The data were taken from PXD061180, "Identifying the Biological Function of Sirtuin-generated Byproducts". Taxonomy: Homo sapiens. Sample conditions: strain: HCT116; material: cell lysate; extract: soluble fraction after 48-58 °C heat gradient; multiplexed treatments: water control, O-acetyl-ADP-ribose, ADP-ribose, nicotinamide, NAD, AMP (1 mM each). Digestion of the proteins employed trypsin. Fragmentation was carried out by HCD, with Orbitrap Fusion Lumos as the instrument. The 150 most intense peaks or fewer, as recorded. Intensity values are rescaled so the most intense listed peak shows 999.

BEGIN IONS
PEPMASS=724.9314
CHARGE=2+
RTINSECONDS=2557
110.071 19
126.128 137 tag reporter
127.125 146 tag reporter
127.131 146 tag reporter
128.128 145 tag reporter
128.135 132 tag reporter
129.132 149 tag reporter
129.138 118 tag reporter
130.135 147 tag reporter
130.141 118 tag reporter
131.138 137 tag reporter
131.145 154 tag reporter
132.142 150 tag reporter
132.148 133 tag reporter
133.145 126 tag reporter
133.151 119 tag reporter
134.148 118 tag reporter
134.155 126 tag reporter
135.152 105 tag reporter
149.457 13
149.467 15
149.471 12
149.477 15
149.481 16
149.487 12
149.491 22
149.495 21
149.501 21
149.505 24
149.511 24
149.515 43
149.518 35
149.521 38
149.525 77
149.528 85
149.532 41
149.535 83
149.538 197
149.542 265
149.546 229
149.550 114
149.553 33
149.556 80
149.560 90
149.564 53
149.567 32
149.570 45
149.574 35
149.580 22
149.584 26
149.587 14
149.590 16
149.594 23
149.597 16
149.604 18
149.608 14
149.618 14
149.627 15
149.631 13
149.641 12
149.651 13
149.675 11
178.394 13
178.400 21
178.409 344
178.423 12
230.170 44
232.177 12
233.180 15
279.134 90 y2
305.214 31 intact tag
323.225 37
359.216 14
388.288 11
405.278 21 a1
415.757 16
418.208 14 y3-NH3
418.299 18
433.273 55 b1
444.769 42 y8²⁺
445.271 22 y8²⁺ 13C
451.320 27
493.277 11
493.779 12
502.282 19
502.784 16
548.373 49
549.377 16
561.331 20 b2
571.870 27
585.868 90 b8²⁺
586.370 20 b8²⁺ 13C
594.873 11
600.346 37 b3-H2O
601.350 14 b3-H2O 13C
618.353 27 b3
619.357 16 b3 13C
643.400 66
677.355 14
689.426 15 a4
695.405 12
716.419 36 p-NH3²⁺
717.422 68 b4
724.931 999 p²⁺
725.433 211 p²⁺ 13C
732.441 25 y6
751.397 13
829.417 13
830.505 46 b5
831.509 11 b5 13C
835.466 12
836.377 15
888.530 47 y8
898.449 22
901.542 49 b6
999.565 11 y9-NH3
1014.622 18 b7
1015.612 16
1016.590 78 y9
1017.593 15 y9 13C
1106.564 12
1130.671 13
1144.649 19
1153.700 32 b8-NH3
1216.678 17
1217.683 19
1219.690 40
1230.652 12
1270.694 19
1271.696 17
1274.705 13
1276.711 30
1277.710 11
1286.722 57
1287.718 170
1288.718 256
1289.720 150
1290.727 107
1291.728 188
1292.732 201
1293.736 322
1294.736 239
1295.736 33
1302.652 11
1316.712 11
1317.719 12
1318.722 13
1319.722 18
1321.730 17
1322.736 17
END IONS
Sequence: [+304.2071]-QQGVLALRPY
ID confidence: very strong, 99%
Modifications: a TMTpro tag on the N-terminus
Share of listed intensity explained: 48%
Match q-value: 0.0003
From protein: Methionine--tRNA ligase, cytoplasmic (MARS1, P56192)
Species: Homo sapiens
Precursor neutral mass: 1447.848 Da
Termini: one end was not made by the enzyme
Residues the ladder does not order: P9-Y10